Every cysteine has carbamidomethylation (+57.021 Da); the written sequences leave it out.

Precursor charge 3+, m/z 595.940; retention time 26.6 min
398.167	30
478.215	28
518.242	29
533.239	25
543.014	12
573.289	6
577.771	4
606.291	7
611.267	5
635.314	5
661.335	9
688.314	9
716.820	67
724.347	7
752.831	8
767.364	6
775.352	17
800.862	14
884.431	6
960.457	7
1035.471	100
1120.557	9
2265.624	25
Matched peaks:
y4: 573.289
y5: 688.314
y6: 775.352
y8: 1035.471
y8(2+): 518.242
y10(2+): 611.267
y12(2+): 716.820
y14(2+): 800.862
int(PNAD): 398.167
Plausible peptides:
#1 NAPAPNADPYSDNHFR, probability 90%
PTMs: none | Formula: C77H108N24O26 | Calculated mass: 1784.7867 Da | Matched intensity: 63% | Cleavages seen: 7 of 15 | Protein match: Phragmoplastin DRP1C (DRP1C, Q8LF21) | Location: 509-524 | Observed mass: 1784.798 Da | Order not shown by the fragments: N1-A2, P3-A4, P5-N6, A7-D8, P9-Y10, N13-R16

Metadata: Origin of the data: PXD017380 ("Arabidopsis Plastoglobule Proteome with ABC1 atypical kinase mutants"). Sample organism: Arabidopsis thaliana. Thylakoids pelleted from leaf homogenate; plastoglobules released by sonication and floated on sucrose, lyophilized; SDS-PAGE, lanes cut into 7 or 9 slices, in-gel trypsin digestion; label-free nano-LC-MS/MS on Q Exactive. Recorded for this sample: strain: Col-0; time: 2.5 weeks growth; medium: soil, 16 hour photoperiod. The protein sample was treated with trypsin for digestion. Spectrometer: Q Exactive.